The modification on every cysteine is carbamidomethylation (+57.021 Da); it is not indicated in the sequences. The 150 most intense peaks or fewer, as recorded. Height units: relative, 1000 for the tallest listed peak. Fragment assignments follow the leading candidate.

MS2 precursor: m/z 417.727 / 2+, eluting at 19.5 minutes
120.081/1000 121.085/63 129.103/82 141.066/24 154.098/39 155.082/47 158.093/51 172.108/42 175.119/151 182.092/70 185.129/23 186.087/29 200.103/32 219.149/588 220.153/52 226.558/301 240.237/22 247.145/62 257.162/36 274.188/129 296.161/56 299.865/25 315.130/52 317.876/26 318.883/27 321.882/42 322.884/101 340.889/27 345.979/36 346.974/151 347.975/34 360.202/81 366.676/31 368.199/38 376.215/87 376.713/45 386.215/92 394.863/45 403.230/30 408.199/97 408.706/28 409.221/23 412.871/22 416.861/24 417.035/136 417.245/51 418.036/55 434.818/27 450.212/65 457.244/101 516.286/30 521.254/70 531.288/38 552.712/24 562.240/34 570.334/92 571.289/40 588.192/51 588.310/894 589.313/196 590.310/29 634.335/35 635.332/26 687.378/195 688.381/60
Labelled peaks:
* 175.119 = y1 +R
* 274.188 = y2 +V
* 403.230 = y3 +E
* 531.288 = y4 +Q
* 588.310 = y5 +G
* 687.378 = y6 +V
* 247.145 = b2 +FV
* 158.093 = y1-NH3
* 257.162 = y2-NH3
* 571.289 = y5-NH3
* 219.149 = a2
* 186.087 = internal-GQ
* 315.130 = internal-GQE
* 120.081 = imm(F)
* 121.085 = imm(F) 13C
* 220.153 = a2 13C
* 589.313 = y5 13C
* 688.381 = y6 13C
Candidate peptides: {"FVGQEVR": 0.99}
Elemental formula: C37H59N11O11; Theoretical neutral mass: 833.4396 Da; Intensity explained: 58%; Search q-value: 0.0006; Precursor neutral mass: 833.439 Da

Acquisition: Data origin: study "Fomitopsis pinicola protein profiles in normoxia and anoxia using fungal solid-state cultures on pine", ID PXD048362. Organism: Fomitopsis pinicola. Protease used: trypsin. The instrument used was Orbitrap Exploris 480.